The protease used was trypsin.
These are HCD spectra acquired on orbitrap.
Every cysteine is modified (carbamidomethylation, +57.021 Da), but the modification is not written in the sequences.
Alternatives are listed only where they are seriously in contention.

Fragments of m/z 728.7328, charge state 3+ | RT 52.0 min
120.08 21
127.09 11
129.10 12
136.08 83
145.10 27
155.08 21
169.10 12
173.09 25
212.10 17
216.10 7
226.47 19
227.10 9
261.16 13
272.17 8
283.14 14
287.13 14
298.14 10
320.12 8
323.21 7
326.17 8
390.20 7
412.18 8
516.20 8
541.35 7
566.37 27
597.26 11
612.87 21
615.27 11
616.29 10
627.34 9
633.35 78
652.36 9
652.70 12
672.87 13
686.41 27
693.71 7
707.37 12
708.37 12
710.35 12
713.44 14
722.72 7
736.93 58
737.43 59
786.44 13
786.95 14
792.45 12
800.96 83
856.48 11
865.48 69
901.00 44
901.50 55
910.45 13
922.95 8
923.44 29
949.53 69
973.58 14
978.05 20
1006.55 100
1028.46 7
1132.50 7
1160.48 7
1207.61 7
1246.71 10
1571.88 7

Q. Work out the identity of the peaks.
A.
272.17 → y2 +PR
541.35 → y4 +LR
612.87 → y11^2+
686.41 → y12^2+ +F
736.93 → y13^2+ +T
800.96 → y14^2+ +Q
865.48 → y15^2+ +E
901.00 → y16^2+ +A
949.53 → y17^2+ +P
978.05 → y18^2+ +G
652.36 → y18^3+
1006.55 → y19^2+ +G
173.09 → b2 +AT
287.13 → b4 +GG
792.45 → y14-17^2+
856.48 → y15-18^2+
155.08 → b2-18
212.10 → b3-18
145.10 → a2
722.72 → precursor-18^3+
169.10 → internal-PA
216.10 → internal-TGG
283.14 → internal-GGPA
298.14 → internal-PAE
120.08 → immonium F
652.70 → y18^3+ isotope
737.43 → y13^2+ isotope
901.50 → y16^2+ isotope

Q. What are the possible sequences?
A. ATGGPAEQTFATLVGLELRPR
Confidence: very strong, 99%
Close rivals: none close